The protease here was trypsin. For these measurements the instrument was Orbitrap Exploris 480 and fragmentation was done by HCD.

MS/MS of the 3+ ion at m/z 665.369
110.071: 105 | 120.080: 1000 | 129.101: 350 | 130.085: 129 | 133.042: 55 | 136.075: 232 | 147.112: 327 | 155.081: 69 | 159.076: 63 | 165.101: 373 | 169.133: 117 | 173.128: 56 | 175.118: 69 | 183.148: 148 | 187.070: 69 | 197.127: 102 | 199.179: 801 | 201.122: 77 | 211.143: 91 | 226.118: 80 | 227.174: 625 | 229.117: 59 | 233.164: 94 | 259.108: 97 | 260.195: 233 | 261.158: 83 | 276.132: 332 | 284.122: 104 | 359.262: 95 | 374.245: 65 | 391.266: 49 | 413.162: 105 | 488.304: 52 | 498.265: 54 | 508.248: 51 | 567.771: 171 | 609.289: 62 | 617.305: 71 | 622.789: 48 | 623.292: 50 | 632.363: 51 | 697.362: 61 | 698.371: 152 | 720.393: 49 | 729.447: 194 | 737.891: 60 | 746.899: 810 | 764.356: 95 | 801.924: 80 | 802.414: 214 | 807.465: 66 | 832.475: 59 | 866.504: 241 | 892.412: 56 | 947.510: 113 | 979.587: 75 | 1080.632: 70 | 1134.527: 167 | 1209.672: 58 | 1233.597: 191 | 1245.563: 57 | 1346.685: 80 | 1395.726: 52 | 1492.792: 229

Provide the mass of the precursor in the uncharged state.
That works out to 1993.085 Da: (m/z − 1.00728) × 3.

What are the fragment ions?
- y1 +K, 147.11
- y2 +L, 260.20
- y3 +V, 359.26
- y4 +E, 488.30
- y7 +GAL, 729.45
- y8 +H, 866.50
- y9 +L, 979.59
- y10 +T, 1080.63
- y11 +E, 1209.67
- y13 +GE, 1395.73
- y13 2+, 698.37
- y14 +P, 1492.79
- y14 2+, 746.90
- b2 +IL, 227.17
- b3 +F, 374.25
- y1-H2O, 129.10
- y1-NH3, 130.09
- y14-H2O 2+, 737.89
- y15-H2O 2+, 801.92
- y15-NH3 2+, 802.41
- a2, 199.18
- internal PG, 155.08
- internal GE-CO, 159.08
- internal GE, 187.07
- internal EV-CO, 201.12
- internal QP, 226.12
- internal EV, 229.12
- internal LF-CO, 233.16
- internal LF, 261.16
- internal FQ, 276.13
- internal PGE, 284.12
- internal PGEE, 413.16
- Imm-H, 110.07
- Imm-F, 120.08

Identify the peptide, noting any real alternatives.
ILFQPGEETLHGALEVLK
Est. probability: 0.99
Runners-up: none in contention

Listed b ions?
b2 and b3.

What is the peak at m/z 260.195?
m/z 260.195 is y2: the last 2 residues (LK), charge 1+.

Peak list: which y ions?
y1, y2, y3, y4, y7, y8, y9, y10, y11, y13 and y14.